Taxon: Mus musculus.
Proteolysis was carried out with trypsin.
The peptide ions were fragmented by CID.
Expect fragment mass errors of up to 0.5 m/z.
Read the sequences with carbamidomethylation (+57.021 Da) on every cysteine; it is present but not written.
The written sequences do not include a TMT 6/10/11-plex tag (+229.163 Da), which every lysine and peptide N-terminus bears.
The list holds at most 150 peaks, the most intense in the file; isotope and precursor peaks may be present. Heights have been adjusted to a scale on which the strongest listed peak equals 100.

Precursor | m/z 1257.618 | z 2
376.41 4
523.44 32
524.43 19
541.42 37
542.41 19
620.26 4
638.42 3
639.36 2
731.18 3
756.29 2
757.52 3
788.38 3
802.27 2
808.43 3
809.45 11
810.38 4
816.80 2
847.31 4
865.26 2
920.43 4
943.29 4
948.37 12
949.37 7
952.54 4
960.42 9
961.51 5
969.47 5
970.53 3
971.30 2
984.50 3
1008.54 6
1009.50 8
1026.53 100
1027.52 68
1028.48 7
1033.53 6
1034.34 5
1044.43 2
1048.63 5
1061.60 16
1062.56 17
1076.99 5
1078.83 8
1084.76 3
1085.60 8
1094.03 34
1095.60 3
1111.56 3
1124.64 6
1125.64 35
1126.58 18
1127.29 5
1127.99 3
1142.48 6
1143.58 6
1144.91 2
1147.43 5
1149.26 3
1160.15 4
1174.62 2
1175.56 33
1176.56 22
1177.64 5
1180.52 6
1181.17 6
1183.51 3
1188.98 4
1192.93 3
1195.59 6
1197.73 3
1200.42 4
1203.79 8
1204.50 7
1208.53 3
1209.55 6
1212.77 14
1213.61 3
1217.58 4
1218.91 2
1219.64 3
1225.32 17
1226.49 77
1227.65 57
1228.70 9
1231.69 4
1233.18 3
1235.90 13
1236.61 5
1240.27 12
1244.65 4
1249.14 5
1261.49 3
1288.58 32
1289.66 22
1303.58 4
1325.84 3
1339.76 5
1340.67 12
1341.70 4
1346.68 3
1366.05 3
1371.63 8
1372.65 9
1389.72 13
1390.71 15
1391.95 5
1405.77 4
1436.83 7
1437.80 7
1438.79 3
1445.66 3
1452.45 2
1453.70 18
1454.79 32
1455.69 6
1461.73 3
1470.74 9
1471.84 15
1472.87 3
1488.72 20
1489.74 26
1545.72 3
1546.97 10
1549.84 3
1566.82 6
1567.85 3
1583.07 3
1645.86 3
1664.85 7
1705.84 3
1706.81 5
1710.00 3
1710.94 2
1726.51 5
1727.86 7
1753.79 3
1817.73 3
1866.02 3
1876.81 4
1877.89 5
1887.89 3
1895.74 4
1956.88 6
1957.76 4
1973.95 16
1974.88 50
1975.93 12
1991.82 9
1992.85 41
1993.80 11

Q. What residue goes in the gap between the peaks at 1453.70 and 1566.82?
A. That is a gap of 113.12, so it matches leucine or isoleucine (L/I) (residue mass 113.08).

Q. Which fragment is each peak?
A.
1026.53 → y7
1226.49 → y9
1027.52 → y7 iso1
1227.65 → y9 iso1
1974.88 → b16-NH3
541.42 → b3
1125.64 → y8
1175.56 → b8
523.44 → y2
1288.58 → b9
1289.66 → b9 iso1
1176.56 → b8 iso1
1488.72 → b11
1126.58 → y8 iso1
1453.70 → y11
1061.60 → b7
1973.95 → y15
1471.84 → b11-NH3
1389.72 → b10
1975.93 → b16-NH3 iso1
948.37 → b6
809.45 → y5
1470.74 → b11-H2O
1372.65 → b10-NH3
1991.82 → b16
1371.63 → b10-H2O
1009.50 → y7-NH3
949.37 → b6 iso1
1437.80 → y11-NH3 iso1
1436.83 → y11-NH3
1033.53 → a7
1566.82 → y12
1008.54 → y7-H2O
1956.88 → y15-NH3
969.47 → y6
1339.76 → y10
810.38 → y5 iso1
1957.76 → y15-NH3 iso1
920.43 → a6
952.54 → y6-NH3
376.41 → y1
1876.81 → b15
638.42 → y3
1545.72 → b12
1567.85 → y12 iso1
970.53 → y6 iso1
1549.84 → y12-NH3
1705.84 → b13
1472.87 → b11-NH3 iso1
788.38 → b5

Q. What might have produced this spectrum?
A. VPDSCCINITVGCGNDFK (near certain, 99%)

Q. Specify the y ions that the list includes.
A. y1, y2, y3, y5, y6, y7, y8, y9, y10, y11, y12 and y15.

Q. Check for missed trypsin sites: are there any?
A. No site was missed.

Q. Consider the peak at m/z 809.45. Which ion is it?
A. m/z 809.45 represents y5, namely the last 5 residues (GNDFK), charge 1+.